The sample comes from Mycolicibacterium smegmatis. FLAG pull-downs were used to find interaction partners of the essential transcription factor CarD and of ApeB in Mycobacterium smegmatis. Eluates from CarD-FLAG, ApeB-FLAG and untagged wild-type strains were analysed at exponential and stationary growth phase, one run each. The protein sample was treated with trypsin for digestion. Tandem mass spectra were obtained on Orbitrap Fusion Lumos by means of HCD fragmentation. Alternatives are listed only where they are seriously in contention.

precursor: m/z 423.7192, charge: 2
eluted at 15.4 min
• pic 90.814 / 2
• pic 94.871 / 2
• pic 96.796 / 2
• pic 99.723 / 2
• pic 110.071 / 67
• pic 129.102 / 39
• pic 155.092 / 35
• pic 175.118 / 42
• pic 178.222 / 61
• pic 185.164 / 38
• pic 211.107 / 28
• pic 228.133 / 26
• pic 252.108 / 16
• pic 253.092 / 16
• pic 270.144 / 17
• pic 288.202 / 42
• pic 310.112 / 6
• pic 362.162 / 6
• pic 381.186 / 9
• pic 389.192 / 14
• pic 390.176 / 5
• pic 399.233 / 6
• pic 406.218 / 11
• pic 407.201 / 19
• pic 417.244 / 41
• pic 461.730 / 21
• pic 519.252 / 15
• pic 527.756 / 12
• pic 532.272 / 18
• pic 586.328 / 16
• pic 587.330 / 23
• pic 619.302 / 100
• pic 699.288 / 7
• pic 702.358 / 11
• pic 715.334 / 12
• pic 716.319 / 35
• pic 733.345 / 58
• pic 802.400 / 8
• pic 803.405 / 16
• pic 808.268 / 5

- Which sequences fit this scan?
  LNSDELR
Confidence in the match: very strong, 99%

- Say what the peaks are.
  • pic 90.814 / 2 n/a
• pic 94.871 / 2 n/a
• pic 96.796 / 2 n/a
• pic 99.723 / 2 n/a
• pic 110.071 / 67 n/a
• pic 129.102 / 39 n/a
• pic 155.092 / 35 n/a
• pic 175.118 / 42 y1
• pic 178.222 / 61 n/a
• pic 185.164 / 38 n/a
• pic 211.107 / 28 b2-17
• pic 228.133 / 26 b2
• pic 252.108 / 16 n/a
• pic 253.092 / 16 n/a
• pic 270.144 / 17 n/a
• pic 288.202 / 42 y2
• pic 310.112 / 6 n/a
• pic 362.162 / 6 n/a
• pic 381.186 / 9 n/a
• pic 389.192 / 14 n/a
• pic 390.176 / 5 n/a
• pic 399.233 / 6 y3-18
• pic 406.218 / 11 n/a
• pic 407.201 / 19 n/a
• pic 417.244 / 41 y3
• pic 461.730 / 21 n/a
• pic 519.252 / 15 n/a
• pic 527.756 / 12 n/a
• pic 532.272 / 18 y4
• pic 586.328 / 16 n/a
• pic 587.330 / 23 n/a
• pic 619.302 / 100 y5
• pic 699.288 / 7 n/a
• pic 702.358 / 11 n/a
• pic 715.334 / 12 y6-18
• pic 716.319 / 35 y6-17
• pic 733.345 / 58 y6
• pic 802.400 / 8 n/a
• pic 803.405 / 16 n/a
• pic 808.268 / 5 n/a